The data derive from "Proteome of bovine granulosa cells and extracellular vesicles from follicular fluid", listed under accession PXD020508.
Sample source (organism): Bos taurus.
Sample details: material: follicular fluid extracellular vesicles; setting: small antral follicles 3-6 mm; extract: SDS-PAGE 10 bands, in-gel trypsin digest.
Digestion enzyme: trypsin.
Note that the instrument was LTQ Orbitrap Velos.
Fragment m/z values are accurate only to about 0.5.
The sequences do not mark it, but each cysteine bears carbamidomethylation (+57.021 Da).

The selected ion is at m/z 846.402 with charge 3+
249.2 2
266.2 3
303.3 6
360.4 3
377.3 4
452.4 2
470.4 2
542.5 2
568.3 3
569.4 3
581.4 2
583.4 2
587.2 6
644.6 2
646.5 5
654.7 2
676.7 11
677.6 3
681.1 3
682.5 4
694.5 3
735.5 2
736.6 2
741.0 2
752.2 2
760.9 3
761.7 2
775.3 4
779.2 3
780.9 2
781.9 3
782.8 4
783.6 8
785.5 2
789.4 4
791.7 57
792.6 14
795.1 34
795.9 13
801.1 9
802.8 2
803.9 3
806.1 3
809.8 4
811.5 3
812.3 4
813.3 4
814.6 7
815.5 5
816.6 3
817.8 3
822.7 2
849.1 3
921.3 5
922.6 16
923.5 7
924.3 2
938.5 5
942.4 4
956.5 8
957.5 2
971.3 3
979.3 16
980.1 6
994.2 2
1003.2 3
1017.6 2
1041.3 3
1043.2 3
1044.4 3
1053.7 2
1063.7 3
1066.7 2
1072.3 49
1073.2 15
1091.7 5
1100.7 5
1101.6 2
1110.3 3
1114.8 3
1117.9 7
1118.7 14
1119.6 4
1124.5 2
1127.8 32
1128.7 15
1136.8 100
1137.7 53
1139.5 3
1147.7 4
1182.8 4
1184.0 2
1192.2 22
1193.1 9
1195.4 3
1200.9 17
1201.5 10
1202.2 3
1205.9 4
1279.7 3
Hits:
1. HQEGEIFDTEREKYEITEQR	confident
Calculated mass: 2536.1830 Da
Share of listed intensity explained: 42%
Bond coverage: 10 of 19
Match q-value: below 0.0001
Observed mass: 2536.184 Da
Peak labels: y(18)++ = 1136.8; y(12)++ = 791.7; y(17)++ = 1072.3; y(18)-H2O++ = 1127.8; y(19)++ = 1200.9; y(15)++ = 979.3; y(14)++ = 922.6; y(10)++ = 676.7; b(8) = 956.5; y(2) = 303.3; y(6) = 775.3; b(2) = 266.2; y(8) = 1066.7; b(5) = 581.4; b(8) M+1 = 957.5